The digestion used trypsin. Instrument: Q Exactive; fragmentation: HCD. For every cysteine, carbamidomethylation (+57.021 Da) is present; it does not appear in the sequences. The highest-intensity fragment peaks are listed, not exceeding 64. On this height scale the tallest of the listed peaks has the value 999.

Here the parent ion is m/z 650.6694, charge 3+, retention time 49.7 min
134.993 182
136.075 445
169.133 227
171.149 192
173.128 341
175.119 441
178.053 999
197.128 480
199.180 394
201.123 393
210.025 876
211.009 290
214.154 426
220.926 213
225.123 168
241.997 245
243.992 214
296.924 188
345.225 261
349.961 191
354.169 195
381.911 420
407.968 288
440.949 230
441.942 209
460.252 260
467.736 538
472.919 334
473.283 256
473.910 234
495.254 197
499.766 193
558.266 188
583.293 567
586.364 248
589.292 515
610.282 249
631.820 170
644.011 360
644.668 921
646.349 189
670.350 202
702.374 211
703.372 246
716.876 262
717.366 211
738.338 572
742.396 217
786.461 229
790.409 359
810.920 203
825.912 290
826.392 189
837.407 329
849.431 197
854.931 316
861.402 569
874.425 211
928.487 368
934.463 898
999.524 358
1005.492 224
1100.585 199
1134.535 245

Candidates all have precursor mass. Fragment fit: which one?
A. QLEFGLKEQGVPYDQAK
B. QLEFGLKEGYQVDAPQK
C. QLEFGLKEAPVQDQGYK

Candidate C.

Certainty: confident, 99%
Assigned peaks: imm. Y (136.08), a2 (214.15), b2-NH3 (225.12), b3-NH3 (354.17), y8 2+ (467.74), y4 (495.25), b9-H2O 2+ (499.77), y5 (610.28), y11 2+ (631.82), precursor-H2O 3+ (644.67), b6-H2O (670.35), y13 2+ (716.88), y6 (738.34), y14 2+ (790.41), y7 (837.41), y15 2+ (854.93), b8-NH3 (928.49), y8 (934.46), b9-NH3 (999.52), y9 (1005.49), y10 (1134.54)